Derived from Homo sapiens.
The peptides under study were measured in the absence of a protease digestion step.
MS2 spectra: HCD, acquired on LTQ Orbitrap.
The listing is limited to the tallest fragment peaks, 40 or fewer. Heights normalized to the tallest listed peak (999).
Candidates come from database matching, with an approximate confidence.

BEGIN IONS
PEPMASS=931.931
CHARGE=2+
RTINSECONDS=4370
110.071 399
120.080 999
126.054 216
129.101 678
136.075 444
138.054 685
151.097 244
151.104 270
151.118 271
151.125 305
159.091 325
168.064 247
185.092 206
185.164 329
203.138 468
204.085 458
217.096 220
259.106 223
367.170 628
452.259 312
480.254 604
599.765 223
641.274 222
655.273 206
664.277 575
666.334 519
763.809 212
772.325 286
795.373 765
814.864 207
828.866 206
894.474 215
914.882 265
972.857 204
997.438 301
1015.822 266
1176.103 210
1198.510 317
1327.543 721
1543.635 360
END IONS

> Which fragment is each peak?
203.138: y2 +IA
367.170: b3 +TQH
480.254: b4 +I
666.334: b5 +W
795.373: b6 +E
997.438: b8 +SD
1198.510: b10 +SN
1327.543: b11 +E
664.277: b11²⁺
655.273: b11-H2O²⁺
1543.635: b13-H2O
772.325: b13-H2O²⁺
452.259: a4
110.071: imm. H
120.080: imm. F
159.091: imm. W

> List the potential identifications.
1. TQHIWESDSNEFSVIA 99%

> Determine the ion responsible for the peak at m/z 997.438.
m/z: 997.438 | Ion: b8 | Description: the first 8 residues (TQHIWESD), charge 1+

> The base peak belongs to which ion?
m/z 120.080: imm. F, the immonium ion of phenylalanine.